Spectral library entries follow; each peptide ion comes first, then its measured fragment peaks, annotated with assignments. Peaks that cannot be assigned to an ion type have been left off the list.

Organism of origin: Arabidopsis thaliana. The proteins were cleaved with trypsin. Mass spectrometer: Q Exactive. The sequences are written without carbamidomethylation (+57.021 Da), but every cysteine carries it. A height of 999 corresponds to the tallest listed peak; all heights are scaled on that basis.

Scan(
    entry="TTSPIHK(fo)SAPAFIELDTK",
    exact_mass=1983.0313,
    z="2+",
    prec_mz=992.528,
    mass=[476.275, 558.293, 587.307, 591.326, 605.317, 609.341, 619.328, 633.832, 637.334, 718.403, 742.895, 775.413, 793.418, 847.958, 862.444, 865.469, 880.460, 891.477, 933.481, 951.495, 983.523, 1033.562, 1104.598, 1119.582, 1191.629, 1266.651, 1347.720, 1379.735, 1484.776, 1508.787, 1736.898],
    relInt=[210, 94, 80, 72, 246, 106, 96, 124, 177, 129, 485, 70, 251, 552, 128, 97, 242, 316, 257, 515, 332, 785, 331, 249, 999, 440, 718, 297, 730, 412, 641],
    annotation=["y4", "int(PAFIE)", "y5-H2O", "int(PIHK(fo)S)", "y5", "a6", "b6-H2O", "b12++", "b6", "y6", "y13++", "b7-H2O", "b7", "y15++", "b8-H2O", "y7", "b8", "y16++", "b9-H2O", "b9", "precursor-H2O++", "y9", "y10", "b11", "y11", "b12", "y12", "b13", "y13", "b14", "b16"]
)
Assignment confidence: good, 90%

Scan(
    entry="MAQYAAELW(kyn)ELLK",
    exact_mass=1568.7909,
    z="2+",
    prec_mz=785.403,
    mass=[331.138, 433.207, 494.202, 502.323, 565.242, 675.362, 692.396, 805.483, 934.526, 1005.564, 1076.601, 1239.661],
    relInt=[464, 164, 98, 150, 89, 183, 168, 300, 345, 810, 879, 999],
    annotation=["b3", "int(ELW(kyn))", "b4", "y4", "b5", "y5-NH3", "y5", "y6", "y7", "y8", "y9", "y10"]
)
Assignment confidence: good, 90%

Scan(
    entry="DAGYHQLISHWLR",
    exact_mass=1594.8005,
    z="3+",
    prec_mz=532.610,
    mass=[397.226, 470.590, 474.285, 518.297, 595.330, 611.341, 672.276, 680.356, 698.376, 705.372, 785.368, 811.459, 924.544, 1052.607],
    relInt=[292, 270, 573, 259, 603, 390, 256, 104, 999, 391, 308, 431, 460, 559],
    annotation=["y6-H2O++", "y11+++", "y3", "y8-NH3++", "y9++", "y4", "b6", "y5-H2O", "y5", "y11++", "b7", "y6", "y7", "y8"]
)
Assignment confidence: firm, 99%